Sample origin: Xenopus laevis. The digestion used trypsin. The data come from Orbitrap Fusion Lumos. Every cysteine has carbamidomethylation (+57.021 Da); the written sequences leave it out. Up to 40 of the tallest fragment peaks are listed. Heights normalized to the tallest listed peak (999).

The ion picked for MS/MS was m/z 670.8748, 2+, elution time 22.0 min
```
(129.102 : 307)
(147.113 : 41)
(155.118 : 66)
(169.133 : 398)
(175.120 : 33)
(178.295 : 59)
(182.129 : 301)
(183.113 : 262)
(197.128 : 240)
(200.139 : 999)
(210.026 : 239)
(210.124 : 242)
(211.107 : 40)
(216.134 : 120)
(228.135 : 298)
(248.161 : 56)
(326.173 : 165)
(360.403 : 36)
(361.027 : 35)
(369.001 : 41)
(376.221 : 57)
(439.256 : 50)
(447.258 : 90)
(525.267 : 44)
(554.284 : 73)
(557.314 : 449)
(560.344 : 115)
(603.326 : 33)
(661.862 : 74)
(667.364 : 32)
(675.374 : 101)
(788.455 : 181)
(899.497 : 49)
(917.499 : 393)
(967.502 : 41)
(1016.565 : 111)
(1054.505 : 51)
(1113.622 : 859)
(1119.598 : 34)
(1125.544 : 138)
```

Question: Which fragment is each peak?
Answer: y1 at 147.113 | y2 at 248.161 | y3 at 376.221 | y4 at 447.258 | y5 at 560.344 | y6 at 675.374 | y7 at 788.455 | y8 at 917.499 | y9 at 1016.565 | y10 at 1113.622 | y10^2+ at 557.314 | b2 at 228.135 | y1-18 at 129.102 | b2-18 at 210.124 | b2-17 at 211.107 | a2 at 200.139 | int. VP-28 at 169.133 | int. VP at 197.128 | int. PVE at 326.173 | int. PVEL at 439.256 | int. PVELD at 554.284

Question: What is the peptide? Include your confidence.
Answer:
* QVPVELDLAQTK: confident

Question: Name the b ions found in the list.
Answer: b2.

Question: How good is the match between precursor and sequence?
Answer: By calculation the m/z is 670.8746, which means an error of +0.2 ppm.

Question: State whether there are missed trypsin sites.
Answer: Zero.